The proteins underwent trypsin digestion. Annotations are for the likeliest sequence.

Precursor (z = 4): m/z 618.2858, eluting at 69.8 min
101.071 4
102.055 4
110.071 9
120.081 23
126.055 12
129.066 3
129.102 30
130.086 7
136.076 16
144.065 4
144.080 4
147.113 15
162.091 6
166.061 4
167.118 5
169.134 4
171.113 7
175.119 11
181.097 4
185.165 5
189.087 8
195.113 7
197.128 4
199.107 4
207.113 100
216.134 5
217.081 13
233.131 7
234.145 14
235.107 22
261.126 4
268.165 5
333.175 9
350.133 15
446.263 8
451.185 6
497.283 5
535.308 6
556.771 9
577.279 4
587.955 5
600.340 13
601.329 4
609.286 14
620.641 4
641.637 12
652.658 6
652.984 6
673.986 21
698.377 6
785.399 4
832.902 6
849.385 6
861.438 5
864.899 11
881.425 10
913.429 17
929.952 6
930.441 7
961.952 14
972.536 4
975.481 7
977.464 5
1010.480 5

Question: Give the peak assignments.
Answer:
m/z 147.11: y1 +K
m/z 234.15: y2 +S
m/z 535.31: y5 +TSI
m/z 698.38: y6 +Y
m/z 861.44: y7 +Y
m/z 975.48: y8 +N
m/z 556.77: y9²⁺ +H
m/z 864.90: y14²⁺
m/z 913.43: y15²⁺ +P
m/z 609.29: y15³⁺
m/z 961.95: y16²⁺ +P
m/z 641.64: y16³⁺
m/z 1010.48: y17²⁺ +P
m/z 673.99: y17³⁺
m/z 235.11: b2 +SF
m/z 350.13: b3 +D
m/z 451.19: b4 +T
m/z 129.10: y1-H2O
m/z 130.09: y1-NH3
m/z 216.13: y2-H2O
m/z 832.90: y14-CH4SO²⁺
m/z 881.43: y15-CH4SO²⁺
m/z 929.95: y16-CH4SO²⁺
m/z 207.11: a2
m/z 167.12: int. PP-CO
m/z 171.11: int. TP-CO
m/z 181.10: int. TP-H2O
m/z 189.09: int. TS
m/z 195.11: int. PP
m/z 199.11: int. TP
m/z 217.08: int. DT
m/z 102.06: imm. E
m/z 110.07: imm. H
m/z 120.08: imm. F
m/z 136.08: imm. Y

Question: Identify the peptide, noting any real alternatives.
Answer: SFDTPPPPM(ox)DEKHNYYTSISK
P(correct): 0.99

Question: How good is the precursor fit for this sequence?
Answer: The expected m/z is 618.2862, making the error -0.7 ppm.

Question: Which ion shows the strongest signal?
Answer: That peak, m/z 207.113, is a2: the first 2 residues (SF), charge 1+, minus CO.

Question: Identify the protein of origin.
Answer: Phosphoglycerate mutase 2 (Pgam2, O70250), residues 118 to 138.

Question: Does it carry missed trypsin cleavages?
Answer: The sequence shows 1: after K12.